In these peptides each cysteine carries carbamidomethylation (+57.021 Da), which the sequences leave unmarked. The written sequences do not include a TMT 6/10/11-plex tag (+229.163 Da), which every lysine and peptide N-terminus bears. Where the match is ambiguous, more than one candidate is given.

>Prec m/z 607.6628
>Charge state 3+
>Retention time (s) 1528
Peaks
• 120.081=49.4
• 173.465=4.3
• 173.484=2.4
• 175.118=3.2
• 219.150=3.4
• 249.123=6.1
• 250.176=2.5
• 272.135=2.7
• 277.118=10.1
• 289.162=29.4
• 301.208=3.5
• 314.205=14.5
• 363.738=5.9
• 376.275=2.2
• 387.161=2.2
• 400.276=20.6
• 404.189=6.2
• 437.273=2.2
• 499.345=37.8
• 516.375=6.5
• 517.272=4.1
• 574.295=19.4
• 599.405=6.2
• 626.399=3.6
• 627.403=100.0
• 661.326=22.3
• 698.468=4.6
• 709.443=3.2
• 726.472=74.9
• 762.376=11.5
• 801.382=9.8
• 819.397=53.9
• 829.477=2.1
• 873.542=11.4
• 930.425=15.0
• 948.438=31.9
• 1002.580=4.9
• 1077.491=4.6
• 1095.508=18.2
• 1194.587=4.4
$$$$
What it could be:
- AVVQVFEGTSGIDNR	firm
Molecular formula: C76[13C]4H130N21[15N]O26 | Calculated monoisotopic mass: 1819.9631 Da | Precursor mass error: +1.9 ppm | Explained intensity: 91% | Cleavages seen: 14 of 14 | Observed mass: 1819.967 Da | Stretches of unproven order: none
Peak identities:
120.081,immonium F
175.118,y1+
249.123,internal FE-CO
272.135,y2-NH3+
277.118,internal FE
289.162,y2+
301.208,b1+
387.161,y3-NH3+
400.276,b2+
404.189,y3+
499.345,b3+
517.272,y4+
574.295,y5+
599.405,a4+
627.403,b4+
661.326,y6+
709.443,b5-NH3+
726.472,b5+
762.376,y7+
801.382,y8-H2O+
819.397,y8+
873.542,b6+
930.425,y9-H2O+
948.438,y9+
1002.580,b7+
1077.491,y10-H2O+
1095.508,y10+
1194.587,y11+

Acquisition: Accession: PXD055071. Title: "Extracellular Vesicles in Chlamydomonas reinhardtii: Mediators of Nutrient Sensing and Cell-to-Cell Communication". Taxon: Chlamydomonas reinhardtii. Sample conditions: material: extracellular vesicles from culture medium. Peptides were generated by digestion with trypsin. The fragmentation method was HCD, and the measurements were made on Orbitrap Fusion.